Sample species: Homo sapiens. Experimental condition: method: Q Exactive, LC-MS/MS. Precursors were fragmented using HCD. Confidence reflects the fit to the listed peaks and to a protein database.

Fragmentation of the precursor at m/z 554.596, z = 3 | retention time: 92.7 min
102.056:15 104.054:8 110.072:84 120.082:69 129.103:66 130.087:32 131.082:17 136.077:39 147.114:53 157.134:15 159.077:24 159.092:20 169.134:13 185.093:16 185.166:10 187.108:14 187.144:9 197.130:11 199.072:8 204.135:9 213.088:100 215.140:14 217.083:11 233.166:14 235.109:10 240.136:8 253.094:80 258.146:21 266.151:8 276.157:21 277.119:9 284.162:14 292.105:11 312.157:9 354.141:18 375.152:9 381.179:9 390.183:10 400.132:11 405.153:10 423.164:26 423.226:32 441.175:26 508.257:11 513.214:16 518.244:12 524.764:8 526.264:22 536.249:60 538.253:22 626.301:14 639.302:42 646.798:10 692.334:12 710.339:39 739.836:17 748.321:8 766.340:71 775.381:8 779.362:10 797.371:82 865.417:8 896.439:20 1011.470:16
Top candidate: HDTSLPDVSATDFEK
Certainty: 99%
Elemental formula: C71H108N18O28
Theoretical neutral mass: 1660.7580 Da
Share of listed intensity explained: 76%
Protein match: Ketohexokinase (KHK, P50053)
Protein positions: 113-127
Marked peaks: y1 +K (147.114); y2 +E (276.157); y3 +F (423.226); y4 +D (538.253); y5 +T (639.302); y6 +A (710.339); y7 +S (797.371); y8 +V (896.439); y9 +D (1011.470); b2 +HD (253.094); b3 +T (354.141); b4 +S (441.175); b7 +LPD (766.340); b8 +V (865.417); y1-H2O (129.103); y1-NH3 (130.087); y2-H2O (258.146); y6-H2O (692.334); y7-H2O (779.362); y7-H2O²⁺ (390.183); b4-H2O (423.164); b5-H2O (536.249); int. SA-CO (131.082); int. SA (159.077); int. PD-CO (185.093); int. VS (187.108); int. DT-H2O (199.072); int. PD (213.088); int. DT (217.083); int. FE (277.119); int. PDV (312.157); int. SATD (375.152); Imm-E (102.056); Imm-H (110.072); Imm-F (120.082)